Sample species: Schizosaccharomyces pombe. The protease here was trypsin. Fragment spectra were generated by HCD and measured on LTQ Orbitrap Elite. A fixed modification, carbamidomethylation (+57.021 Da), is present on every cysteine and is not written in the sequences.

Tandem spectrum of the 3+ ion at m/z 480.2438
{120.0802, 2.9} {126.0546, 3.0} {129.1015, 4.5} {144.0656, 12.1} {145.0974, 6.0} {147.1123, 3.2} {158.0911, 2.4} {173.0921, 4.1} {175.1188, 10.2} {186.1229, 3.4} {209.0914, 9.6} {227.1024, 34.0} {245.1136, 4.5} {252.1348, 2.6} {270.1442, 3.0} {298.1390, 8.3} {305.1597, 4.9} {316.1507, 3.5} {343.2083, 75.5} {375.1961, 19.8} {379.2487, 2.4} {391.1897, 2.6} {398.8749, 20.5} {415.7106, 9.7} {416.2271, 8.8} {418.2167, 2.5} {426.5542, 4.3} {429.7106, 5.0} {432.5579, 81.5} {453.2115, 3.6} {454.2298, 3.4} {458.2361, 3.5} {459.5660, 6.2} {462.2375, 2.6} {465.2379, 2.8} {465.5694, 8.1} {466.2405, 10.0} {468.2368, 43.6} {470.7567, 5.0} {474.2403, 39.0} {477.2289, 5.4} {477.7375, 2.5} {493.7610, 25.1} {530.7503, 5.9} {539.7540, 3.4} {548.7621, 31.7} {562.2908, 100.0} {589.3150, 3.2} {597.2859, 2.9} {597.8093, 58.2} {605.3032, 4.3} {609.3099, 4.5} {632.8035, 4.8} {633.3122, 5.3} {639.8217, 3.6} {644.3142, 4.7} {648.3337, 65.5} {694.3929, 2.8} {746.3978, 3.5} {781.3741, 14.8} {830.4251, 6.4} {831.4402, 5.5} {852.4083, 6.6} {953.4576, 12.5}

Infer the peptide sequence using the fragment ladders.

Precursor (3+) at m/z 480.2438: neutral mass 1437.710 Da.

The y series goes from the C-terminus, and its starting value is water plus a proton (19.018):
y1 175.1188: +156.1010 = R
y3 343.2083: +168.0895 = a gap that could be A + P
y4 458.2361: +115.0278 = D
y5 605.3032: +147.0671 = F
How far from the last y ion to MH+? 833.41 = an unresolved gap

b-ion ladder, read starting at the N-terminus, from a single proton (1.007):
b1 144.0656: +143.0583 = T with the terminal +42.01
b2 245.1136: +101.0480 = T
b3 316.1507: +71.0371 = A
b4 453.2115: +137.0608 = H
b5 609.3099: +156.0984 = R

Joining the ladders at b 609.3099 and y 605.3032: 225.11 = a gap that could be P + Q

Putting the steps together: [+42.0106]-TTAHR[gap 225.11]FD[gap 168.0895]R. This is not a full sequence.

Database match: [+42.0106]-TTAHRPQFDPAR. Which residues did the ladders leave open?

The gap of 225.11 is PQ, calculated 225.111.
The gap of 168.0895 is PA, calculated 168.090.
The whole peptide comes to 1437.711 Da, against 1437.710 measured.

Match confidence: confident, 99%
Explained peaks: {"y9++": 562.2908, "y11+++": 432.5579, "y3+": 343.2083, "y11++": 648.3337, "y10++": 597.8093, "precursor-H2O+++": 474.2403, "b2-H2O+": 227.1024, "b9++": 548.7621, "y8++": 493.7610, "y10+++": 398.8749, "y9+++": 375.1961, "b1+": 144.0656, "y1+": 175.1188, "y7++": 415.7106, "b3-H2O+": 298.1390, "int TA-CO": 145.0974, "b5++": 305.1597, "b11++": 632.8035, "b5+": 609.3099, "b2+": 245.1136, "y5+": 605.3032, "int TA": 173.0921, "y11-NH3++": 639.8217, "b4+": 453.2115, "b3+": 316.1507, "y4+": 458.2361, "b9-H2O++": 539.7540, "imm F": 120.0802, "b10++": 597.2859, "y1-NH3+": 158.0911}